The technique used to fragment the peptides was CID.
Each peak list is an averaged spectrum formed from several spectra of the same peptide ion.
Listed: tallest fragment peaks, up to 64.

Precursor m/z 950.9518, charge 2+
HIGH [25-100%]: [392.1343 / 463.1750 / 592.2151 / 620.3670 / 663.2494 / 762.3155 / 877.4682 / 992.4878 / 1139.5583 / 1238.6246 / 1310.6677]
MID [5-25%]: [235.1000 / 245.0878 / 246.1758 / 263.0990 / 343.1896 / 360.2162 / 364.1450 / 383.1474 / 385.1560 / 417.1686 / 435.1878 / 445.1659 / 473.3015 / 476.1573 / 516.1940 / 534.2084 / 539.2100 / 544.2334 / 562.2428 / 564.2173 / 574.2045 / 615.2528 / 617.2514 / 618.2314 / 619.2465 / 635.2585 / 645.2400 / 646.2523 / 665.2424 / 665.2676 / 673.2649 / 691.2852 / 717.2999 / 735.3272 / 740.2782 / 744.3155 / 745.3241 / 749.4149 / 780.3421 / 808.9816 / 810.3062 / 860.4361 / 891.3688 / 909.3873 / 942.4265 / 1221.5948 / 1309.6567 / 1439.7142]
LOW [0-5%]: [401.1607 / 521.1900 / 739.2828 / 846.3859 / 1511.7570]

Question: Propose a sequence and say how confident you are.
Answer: DFEAEAVFDQEFINVK
Probability: 99%

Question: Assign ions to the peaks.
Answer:
- 235.1000: a2
- 245.0878: b2-H2O
- 246.1758: y2
- 263.0990: b2
- 343.1896: y3-NH3
- 360.2162: y3
- 364.1450: a3
- 392.1343: b3
- 401.1607: int(EAEA)
- 445.1659: b4-H2O
- 463.1750: b4
- 473.3015: y4
- 564.2173: a5
- 574.2045: b5-H2O
- 592.2151: b5
- 620.3670: y5
- 635.2585: a6
- 645.2400: b6-H2O
- 663.2494: b6
- 744.3155: b7-H2O
- 749.4149: y6
- 762.3155: b7
- 860.4361: y7-NH3
- 877.4682: y7
- 891.3688: b8-H2O
- 909.3873: b8
- 942.4265: p-NH3(2+)
- 992.4878: y8
- 1139.5583: y9
- 1221.5948: y10-NH3
- 1238.6246: y10
- 1309.6567: y11
- 1310.6677: y11 13C

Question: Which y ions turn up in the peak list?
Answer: y2, y3, y4, y5, y6, y7, y8, y9, y10 and y11.

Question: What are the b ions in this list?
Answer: b2, b3, b4, b5, b6, b7 and b8.